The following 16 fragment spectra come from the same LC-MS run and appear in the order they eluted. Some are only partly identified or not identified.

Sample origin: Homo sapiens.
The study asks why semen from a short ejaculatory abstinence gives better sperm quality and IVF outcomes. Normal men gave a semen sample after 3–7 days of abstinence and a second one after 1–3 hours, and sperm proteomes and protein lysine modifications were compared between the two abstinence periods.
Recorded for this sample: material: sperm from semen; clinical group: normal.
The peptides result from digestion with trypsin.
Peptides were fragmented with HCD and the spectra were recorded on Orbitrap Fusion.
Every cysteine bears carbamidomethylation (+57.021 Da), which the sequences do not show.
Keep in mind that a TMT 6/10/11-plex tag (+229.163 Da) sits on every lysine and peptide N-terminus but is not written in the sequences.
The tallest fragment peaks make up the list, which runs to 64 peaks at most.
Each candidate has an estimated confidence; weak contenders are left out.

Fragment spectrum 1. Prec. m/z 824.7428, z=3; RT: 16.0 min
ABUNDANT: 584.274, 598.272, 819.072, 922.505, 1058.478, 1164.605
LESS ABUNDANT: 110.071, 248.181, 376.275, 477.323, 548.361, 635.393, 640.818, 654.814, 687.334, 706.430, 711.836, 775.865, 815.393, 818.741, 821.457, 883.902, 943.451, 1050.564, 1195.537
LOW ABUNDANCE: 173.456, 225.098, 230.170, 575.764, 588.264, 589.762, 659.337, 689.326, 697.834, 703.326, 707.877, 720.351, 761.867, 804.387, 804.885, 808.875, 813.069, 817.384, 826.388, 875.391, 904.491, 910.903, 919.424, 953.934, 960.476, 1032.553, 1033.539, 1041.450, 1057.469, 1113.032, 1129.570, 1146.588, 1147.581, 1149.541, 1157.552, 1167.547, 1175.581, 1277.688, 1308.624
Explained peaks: 376.275 y1+, 477.323 y2+, 548.361 y3+, 635.393 y4+, 706.430 y5+, 821.457 y6+, 922.505 y7+, 1050.564 y8+, 1164.605 y9+, 1277.688 y10+, 707.877 y11++, 588.264 b3+, 687.334 b4+, 815.393 b5+, 943.451 b6+, 1058.478 b7+, 1195.537 b8+, 598.272 b8++, 1308.624 b9+, 654.814 b9++, 711.836 b10++, 775.865 b11++, 826.388 b12++, 883.902 b13++, 919.424 b14++, 904.491 y7-H2O+, 1032.553 y8-H2O+, 1033.539 y8-NH3+, 1146.588 y9-H2O+, 1147.581 y9-NH3+, 1041.450 b7-NH3+, 589.762 b8-NH3++, 703.326 b10-NH3++, 817.384 b12-H2O++, 875.391 b13-NH3++, 910.903 b14-NH3++, 953.934 b15-H2O++, 659.337 a4+, 1167.547 a8+, 818.741 prec-H2O+++, 819.072 prec-NH3+++, 110.071 imm. H, 230.170 cleaved tag
Peptide call: CSQ[Ammonia-loss]VQQDHLNQTDASATK [0.70]

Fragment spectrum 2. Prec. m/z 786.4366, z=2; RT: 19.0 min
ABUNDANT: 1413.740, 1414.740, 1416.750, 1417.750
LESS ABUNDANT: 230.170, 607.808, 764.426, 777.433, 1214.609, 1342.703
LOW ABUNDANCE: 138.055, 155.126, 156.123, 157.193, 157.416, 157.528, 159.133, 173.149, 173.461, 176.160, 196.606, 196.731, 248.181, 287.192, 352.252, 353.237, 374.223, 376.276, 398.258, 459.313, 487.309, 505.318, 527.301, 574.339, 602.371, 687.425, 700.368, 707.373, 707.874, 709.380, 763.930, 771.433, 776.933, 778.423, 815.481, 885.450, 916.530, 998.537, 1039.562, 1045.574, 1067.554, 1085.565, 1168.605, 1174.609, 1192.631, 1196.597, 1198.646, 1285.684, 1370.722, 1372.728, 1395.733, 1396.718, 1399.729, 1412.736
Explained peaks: 376.276 y1+, 527.301 y2+, 885.450 y5+, 998.537 y6+, 1085.565 y7+, 1198.646 y8+, 1285.684 y9+, 287.192 b1+, 374.223 b2+, 487.309 b3+, 574.339 b4+, 687.425 b5+, 815.481 b6+, 916.530 b7+, 1045.574 b8+, 1196.597 b9+, 1067.554 y7-H2O+, 459.313 a3+, 1168.605 a9+, 777.433 prec-H2O++, 230.170 cleaved tag
Peptide call: GSISIQTEEK and a sodium ion in place of a proton (+21.982 Da), position not fixed by the fragments [0.90]

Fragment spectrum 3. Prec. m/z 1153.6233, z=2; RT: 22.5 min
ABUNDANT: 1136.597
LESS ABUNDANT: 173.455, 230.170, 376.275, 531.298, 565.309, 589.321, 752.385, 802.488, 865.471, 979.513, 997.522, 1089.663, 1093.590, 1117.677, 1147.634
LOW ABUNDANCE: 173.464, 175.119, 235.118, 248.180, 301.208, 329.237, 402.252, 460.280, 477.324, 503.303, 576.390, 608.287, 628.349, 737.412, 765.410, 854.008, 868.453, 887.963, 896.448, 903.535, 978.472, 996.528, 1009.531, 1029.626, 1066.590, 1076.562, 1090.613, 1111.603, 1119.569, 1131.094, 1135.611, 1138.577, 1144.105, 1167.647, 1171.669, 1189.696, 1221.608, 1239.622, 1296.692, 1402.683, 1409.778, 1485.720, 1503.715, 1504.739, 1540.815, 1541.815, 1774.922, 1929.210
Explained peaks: 376.275 y1+, 477.324 y2+, 576.390 y3+, 802.488 y5+, 903.535 y6+, 1066.590 y7+, 1167.647 y8+, 1296.692 y9+, 1409.778 y10+, 1540.815 y11+, 1774.922 y13+, 887.963 y13++, 301.208 b1+, 402.252 b2+, 531.298 b3+, 628.349 b4+, 765.410 b5+, 896.448 b6+, 1009.531 b7+, 1138.577 b8+, 1239.622 b9+, 1402.683 b10+, 1221.608 b9-H2O+, 1485.720 b11-H2O+, 503.303 a3+, 737.412 a5+, 868.453 a6+, 1144.105 prec-H2O++, 608.287 internal-PHMLE, 230.170 cleaved tag, 1541.815 y11+ iso1
Peptide call: ATEPHMLETYTPEVTK via the M+1 peak [0.90]

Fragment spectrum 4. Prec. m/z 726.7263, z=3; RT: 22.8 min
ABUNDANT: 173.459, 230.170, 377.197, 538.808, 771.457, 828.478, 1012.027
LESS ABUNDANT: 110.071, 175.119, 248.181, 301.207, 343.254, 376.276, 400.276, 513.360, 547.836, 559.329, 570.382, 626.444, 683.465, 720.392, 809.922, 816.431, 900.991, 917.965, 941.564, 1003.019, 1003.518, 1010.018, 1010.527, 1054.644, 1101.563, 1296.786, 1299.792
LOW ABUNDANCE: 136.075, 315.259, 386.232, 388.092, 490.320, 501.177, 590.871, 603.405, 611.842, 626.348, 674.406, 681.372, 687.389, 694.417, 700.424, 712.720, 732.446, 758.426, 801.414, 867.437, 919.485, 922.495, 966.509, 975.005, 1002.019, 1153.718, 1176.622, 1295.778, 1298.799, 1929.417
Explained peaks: 175.119 y1+, 377.197 y3+, 538.808 y8++, 681.372 y11++, 809.922 y13++, 867.437 y14++, 917.965 y15++, 343.254 b1+, 559.329 b3+, 687.389 b4+, 816.431 b5+, 1101.563 b8+, 758.426 b10++, 900.991 b13++, 966.509 b14++, 801.414 y13-NH3++, 315.259 a1+, 720.392 prec-H2O+++, 230.170 cleaved tag
Peptide call: LTDQEIGDGKGLDMAR via the M+1 peak [0.99]

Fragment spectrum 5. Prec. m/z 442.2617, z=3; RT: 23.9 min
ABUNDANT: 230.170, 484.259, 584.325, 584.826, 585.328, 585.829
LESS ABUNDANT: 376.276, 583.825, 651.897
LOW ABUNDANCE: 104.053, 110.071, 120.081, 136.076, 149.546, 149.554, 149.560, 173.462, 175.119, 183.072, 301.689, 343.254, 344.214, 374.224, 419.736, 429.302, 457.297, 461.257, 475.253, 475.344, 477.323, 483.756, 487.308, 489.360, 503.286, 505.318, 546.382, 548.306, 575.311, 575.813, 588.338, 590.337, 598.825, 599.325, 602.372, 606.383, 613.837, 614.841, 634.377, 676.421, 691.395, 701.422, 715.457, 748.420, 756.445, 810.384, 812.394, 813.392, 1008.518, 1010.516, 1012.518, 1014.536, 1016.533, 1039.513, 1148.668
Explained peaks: -
Peptide call: no reliable match

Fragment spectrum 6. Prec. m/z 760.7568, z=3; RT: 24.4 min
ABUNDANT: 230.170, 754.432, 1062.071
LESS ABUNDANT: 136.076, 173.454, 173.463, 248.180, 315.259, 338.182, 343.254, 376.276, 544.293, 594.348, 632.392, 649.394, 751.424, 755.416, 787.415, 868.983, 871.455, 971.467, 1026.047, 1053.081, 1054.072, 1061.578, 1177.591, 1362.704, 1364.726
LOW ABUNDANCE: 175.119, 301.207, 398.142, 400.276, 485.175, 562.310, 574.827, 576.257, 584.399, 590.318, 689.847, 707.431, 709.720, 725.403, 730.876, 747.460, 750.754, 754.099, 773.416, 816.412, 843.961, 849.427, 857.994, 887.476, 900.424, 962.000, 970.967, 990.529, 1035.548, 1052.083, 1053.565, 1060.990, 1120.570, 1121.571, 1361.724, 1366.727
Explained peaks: 376.276 y1+, 594.348 y3+, 707.431 y4+, 857.994 y11++, 990.529 y13++, 301.207 b1+, 562.310 b6++, 730.876 b9++, 787.415 b10++, 843.961 b11++, 887.476 b12++, 136.076 imm. Y, 230.170 cleaved tag
Peptide call: AQDKAESYSLISMK with a sodium ion in place of a proton (+21.982 Da) (unlocalised) [0.90]

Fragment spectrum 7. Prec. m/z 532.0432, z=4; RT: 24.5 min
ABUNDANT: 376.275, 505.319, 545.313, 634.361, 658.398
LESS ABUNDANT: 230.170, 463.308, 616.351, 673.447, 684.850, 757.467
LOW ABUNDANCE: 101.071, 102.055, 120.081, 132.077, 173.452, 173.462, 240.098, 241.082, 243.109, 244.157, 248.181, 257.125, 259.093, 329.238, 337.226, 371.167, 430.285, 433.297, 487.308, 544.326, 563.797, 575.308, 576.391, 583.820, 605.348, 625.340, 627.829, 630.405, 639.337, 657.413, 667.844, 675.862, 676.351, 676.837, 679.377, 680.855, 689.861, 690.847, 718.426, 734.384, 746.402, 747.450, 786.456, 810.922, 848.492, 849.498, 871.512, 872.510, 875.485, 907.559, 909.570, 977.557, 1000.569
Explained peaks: -
Peptide call: unassigned

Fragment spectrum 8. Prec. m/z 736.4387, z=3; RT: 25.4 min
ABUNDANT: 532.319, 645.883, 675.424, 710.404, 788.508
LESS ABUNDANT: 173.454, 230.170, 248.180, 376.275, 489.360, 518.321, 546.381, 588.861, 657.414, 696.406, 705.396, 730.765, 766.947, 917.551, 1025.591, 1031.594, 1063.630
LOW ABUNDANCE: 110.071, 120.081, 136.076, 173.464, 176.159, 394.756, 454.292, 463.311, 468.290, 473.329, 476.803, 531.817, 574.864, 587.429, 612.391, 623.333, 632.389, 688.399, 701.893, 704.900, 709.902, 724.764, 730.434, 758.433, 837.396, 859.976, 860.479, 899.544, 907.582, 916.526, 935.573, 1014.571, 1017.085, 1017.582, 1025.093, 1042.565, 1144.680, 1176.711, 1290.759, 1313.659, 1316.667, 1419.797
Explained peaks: 376.275 y1+, 489.360 y2+, 546.381 y3+, 675.424 y4+, 917.551 y6+, 1031.594 y7+, 1144.680 y8+, 587.429 b1+, 788.508 b4+, 394.756 b4++, 935.573 b5+, 468.290 b5++, 1063.630 b6+, 532.319 b6++, 1176.711 b7+, 588.861 b7++, 1290.759 b8+, 645.883 b8++, 1419.797 b9+, 710.404 b9++, 766.947 b10++, 859.976 b12++, 916.526 b13++, 657.414 y4-H2O+, 899.544 y6-H2O+, 1014.571 y7-NH3+, 701.893 b9-NH3++, 758.433 b10-NH3++, 907.582 a5+, 730.434 prec-H2O+++, 730.765 prec-NH3+++, 120.081 imm. F, 230.170 cleaved tag, 860.479 b12++ iso1
Peptide call: KGGSFQLNELQ[Deamidated]GLK [0.99]

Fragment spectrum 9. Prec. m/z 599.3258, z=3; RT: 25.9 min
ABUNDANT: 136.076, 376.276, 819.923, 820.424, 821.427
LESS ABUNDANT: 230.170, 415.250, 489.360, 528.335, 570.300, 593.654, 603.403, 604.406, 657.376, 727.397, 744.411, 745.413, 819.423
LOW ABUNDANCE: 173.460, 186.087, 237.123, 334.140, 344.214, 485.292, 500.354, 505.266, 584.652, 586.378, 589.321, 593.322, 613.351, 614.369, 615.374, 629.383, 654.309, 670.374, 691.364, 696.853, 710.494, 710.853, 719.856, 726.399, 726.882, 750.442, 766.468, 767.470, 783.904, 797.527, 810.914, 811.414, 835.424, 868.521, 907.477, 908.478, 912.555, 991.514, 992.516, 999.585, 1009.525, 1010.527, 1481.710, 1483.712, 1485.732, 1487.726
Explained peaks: -
Peptide call: not identified

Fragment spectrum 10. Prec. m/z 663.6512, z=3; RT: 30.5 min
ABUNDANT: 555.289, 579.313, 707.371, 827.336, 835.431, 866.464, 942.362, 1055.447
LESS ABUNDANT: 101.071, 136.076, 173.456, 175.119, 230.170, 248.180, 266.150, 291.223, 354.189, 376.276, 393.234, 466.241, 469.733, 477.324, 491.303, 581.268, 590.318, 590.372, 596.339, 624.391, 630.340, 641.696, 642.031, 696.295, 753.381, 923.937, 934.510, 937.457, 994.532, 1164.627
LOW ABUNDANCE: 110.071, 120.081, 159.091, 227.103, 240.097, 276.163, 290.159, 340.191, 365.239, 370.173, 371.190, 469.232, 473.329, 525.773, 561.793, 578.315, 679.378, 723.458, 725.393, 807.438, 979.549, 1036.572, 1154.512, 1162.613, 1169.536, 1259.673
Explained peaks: 175.119 y1+, 466.241 y3+, 581.268 y4+, 696.295 y5+, 827.336 y6+, 942.362 y7+, 1055.447 y8+, 1154.512 y9+, 393.234 b1+, 579.313 b2+, 707.371 b3+, 835.431 b4+, 1162.613 b7+, 365.239 a1+, 679.378 a3+, 807.438 a4+, 101.071 imm. Q, 136.076 imm. Y, 159.091 imm. W, 230.170 cleaved tag
Peptide call: YWQQVIDMN[Deamidated]DYQR [0.99]

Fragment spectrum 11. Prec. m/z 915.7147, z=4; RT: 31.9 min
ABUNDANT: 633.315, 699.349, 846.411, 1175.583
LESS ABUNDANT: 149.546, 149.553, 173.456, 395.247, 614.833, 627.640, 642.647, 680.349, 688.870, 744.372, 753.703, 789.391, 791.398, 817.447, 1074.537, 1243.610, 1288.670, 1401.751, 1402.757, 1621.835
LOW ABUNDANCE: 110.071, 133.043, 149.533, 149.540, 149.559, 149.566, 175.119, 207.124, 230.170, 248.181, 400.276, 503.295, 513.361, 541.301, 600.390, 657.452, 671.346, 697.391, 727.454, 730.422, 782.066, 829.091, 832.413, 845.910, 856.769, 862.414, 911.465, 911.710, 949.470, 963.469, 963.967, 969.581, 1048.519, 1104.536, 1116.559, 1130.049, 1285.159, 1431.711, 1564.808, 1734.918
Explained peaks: 175.119 y1+, 503.295 y5+, 730.422 y7+, 817.447 y8+, 1074.537 y10+, 1175.583 y11+, 1288.670 y12+, 1401.751 y13+, 1564.808 y14+, 1621.835 y15+, 1734.918 y16+, 395.247 b3++, 541.301 b5++, 614.833 b6++, 680.349 b7++, 789.391 b8++, 846.411 b9++, 963.469 b11++, 642.647 b11+++, 1048.519 b13++, 699.349 b13+++, 1130.049 b14++, 753.703 b14+++, 791.398 b15+++, 829.091 b16+++, 671.346 b7-H2O++, 911.465 prec-NH3++++, 110.071 imm. H, 133.043 imm. C(cam), 230.170 cleaved tag, 911.710 prec-NH3++++ iso1, 963.967 b11++ iso1, 1402.757 y13+ iso1
Peptide call: SKDYEFMW[Dioxidation]NPHLGYILTCPSNLGTGLR [0.85]

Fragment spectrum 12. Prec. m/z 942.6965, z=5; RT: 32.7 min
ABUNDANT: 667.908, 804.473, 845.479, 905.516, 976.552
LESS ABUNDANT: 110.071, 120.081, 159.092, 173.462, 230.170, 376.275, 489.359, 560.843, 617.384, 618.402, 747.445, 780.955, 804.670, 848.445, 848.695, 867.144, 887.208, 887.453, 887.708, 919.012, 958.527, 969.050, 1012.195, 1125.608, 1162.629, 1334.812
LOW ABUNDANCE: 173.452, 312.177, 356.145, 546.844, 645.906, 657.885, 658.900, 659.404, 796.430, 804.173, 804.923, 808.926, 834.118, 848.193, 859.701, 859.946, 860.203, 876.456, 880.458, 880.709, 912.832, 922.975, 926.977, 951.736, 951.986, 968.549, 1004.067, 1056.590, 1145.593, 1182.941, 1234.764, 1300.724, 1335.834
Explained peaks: 376.275 y1+, 489.359 y2+, 618.402 y3+, 747.445 y4+, 804.473 y5+, 905.516 y6+, 976.552 y7+, 1162.629 y8+, 560.843 b6++, 617.384 b7++, 1334.812 b8+, 667.908 b8++, 780.955 b10++, 845.479 b11++, 919.012 b12++, 968.549 b13++, 1004.067 b14++, 1125.608 b17++, 796.430 b18+++, 834.118 b19+++, 867.144 b20+++, 912.832 b21+++, 958.527 b22+++, 1145.593 y8-NH3+, 658.900 b8-H2O++, 356.145 internal-PEE, 110.071 imm. H, 120.081 imm. F, 159.092 imm. W, 230.170 cleaved tag, 659.404 b8-H2O++ iso1, 969.050 b13++ iso1
Peptide call: FKETGVITPEEFVAAGDHLVHHCPTWQWATGEELK via the M+2 peak [0.98]

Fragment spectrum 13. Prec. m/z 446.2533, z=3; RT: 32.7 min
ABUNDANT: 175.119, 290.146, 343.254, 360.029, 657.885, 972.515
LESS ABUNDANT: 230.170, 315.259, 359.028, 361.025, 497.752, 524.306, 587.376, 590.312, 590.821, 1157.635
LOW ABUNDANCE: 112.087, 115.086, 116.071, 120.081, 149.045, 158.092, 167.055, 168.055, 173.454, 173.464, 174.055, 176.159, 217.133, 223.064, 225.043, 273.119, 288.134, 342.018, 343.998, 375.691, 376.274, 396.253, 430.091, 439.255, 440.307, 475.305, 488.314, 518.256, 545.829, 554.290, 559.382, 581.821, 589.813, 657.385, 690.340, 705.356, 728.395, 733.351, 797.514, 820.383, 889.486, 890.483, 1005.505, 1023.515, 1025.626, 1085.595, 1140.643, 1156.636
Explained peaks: 175.119 y1+, 290.146 y2+, 375.691 y6++, 497.752 y8++, 343.254 b1+, 440.307 b2+, 587.376 b3+, 797.514 b5+, 158.092 y1-NH3+, 273.119 y2-NH3+, 733.351 y6-NH3+, 315.259 a1+, 559.382 a3+, 705.356 internal-PFPIID[Cation:Na], 112.087 imm. R-NH3, 120.081 imm. F, 230.170 cleaved tag
Peptide call: LPFPIIDDR plus a sodium ion in place of a proton (+21.982 Da), site not determined [0.90]

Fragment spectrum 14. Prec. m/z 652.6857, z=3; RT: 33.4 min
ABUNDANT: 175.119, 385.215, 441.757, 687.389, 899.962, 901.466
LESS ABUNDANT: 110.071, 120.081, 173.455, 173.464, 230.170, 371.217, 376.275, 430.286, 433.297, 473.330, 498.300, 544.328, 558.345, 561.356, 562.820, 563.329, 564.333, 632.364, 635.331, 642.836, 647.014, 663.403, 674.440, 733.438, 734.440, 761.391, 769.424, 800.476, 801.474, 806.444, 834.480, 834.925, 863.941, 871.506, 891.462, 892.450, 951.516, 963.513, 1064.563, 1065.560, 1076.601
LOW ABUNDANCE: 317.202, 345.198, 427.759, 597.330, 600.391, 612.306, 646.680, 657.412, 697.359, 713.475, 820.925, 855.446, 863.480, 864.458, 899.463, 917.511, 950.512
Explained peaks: 175.119 y1+, 563.329 y4+, 733.438 y6+, 635.331 y11++, 317.202 b1+, 430.286 b2+, 558.345 b3+, 687.389 b4+, 800.476 b5+, 871.506 b6+, 646.680 prec-H2O+++, 647.014 prec-NH3+++, 120.081 imm. F, 230.170 cleaved tag
Peptide call: SLQELANSEAVQFLR, carrying a sodium ion in place of a proton (+21.982 Da) at an undetermined site [0.90]

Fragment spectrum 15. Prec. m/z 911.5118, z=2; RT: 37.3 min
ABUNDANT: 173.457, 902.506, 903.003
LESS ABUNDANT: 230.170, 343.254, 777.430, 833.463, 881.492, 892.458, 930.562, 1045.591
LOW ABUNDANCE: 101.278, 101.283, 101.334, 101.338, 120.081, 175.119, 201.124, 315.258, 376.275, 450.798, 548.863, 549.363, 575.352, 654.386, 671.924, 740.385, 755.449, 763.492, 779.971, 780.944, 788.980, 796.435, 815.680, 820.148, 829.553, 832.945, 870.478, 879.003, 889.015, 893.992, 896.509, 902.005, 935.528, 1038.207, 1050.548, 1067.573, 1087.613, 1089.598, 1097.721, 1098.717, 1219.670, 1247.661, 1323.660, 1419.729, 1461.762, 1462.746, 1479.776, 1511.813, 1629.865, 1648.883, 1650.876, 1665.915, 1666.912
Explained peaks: 175.119 y1+, 575.352 y5+, 930.562 y8+, 1045.591 y9+, 1479.776 y13+, 740.385 y13++, 343.254 b1+, 777.430 b5+, 892.458 b6+, 1247.661 b9+, 1461.762 y13-H2O+, 1462.746 y13-NH3+, 315.258 a1+, 1219.670 a9+, 902.506 prec-H2O++, 903.003 prec-NH3++, 201.124 internal-LS, 230.170 cleaved tag
Peptide call: LPLSDDLLESLLSR + a sodium ion in place of a proton (+21.982 Da) (site open) [0.40]

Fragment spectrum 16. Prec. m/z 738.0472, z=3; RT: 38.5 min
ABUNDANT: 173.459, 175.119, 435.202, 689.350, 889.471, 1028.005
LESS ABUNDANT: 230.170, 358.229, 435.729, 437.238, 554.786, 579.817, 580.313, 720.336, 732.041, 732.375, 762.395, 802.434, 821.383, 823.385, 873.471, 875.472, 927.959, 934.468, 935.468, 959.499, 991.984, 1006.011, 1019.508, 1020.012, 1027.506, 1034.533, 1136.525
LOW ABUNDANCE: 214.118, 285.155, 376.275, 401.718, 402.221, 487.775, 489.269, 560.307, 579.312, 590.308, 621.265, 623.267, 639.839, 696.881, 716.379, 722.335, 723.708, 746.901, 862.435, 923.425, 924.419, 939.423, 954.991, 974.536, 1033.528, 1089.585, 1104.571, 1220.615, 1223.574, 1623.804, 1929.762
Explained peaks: -
Peptide call: not identified